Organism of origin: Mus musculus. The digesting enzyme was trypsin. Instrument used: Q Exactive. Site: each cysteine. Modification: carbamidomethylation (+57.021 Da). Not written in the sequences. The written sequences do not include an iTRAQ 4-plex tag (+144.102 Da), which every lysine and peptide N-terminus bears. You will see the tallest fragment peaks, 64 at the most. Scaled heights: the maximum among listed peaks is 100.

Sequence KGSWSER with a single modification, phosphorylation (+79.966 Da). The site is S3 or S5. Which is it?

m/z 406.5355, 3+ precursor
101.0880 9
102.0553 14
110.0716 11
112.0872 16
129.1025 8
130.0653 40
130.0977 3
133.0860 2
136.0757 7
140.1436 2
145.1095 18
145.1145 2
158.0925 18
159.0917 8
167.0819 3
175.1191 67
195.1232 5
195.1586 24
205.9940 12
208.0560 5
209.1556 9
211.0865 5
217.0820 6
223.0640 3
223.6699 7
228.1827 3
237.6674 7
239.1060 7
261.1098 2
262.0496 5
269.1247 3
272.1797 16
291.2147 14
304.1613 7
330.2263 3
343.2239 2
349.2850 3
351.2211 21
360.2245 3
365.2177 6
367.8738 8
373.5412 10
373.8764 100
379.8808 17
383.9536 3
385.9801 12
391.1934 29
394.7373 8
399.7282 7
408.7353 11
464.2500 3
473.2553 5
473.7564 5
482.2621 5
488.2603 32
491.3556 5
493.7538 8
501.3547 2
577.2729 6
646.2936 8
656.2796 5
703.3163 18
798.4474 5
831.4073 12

The evidence from y3 at 391.1934 and y4 at 577.2729 fits S3 and not S5. Result: site S3, KGS[Phospho]WSER.

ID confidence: 99%
Matched peaks: prec-H3PO4(3+) 373.8764; y1 175.1191; y3 391.1934; y6-H3PO4 703.3163; y1-NH3 158.0925; intact tag 145.1095; b3-H3PO4(2+) 272.1797; immonium R-NH3 112.0872; immonium E 102.0553; b5-H3PO4(2+) 408.7353; b1(2+) 209.1556; immonium W 159.0917; y5-H3PO4 646.2936; b2(2+) 237.6674; y2 304.1613; y4 577.2729; int. SE 217.0820; b4-H3PO4(2+) 365.2177; b6-H3PO4(2+)+i 473.7564; b6-H3PO4(2+) 473.2553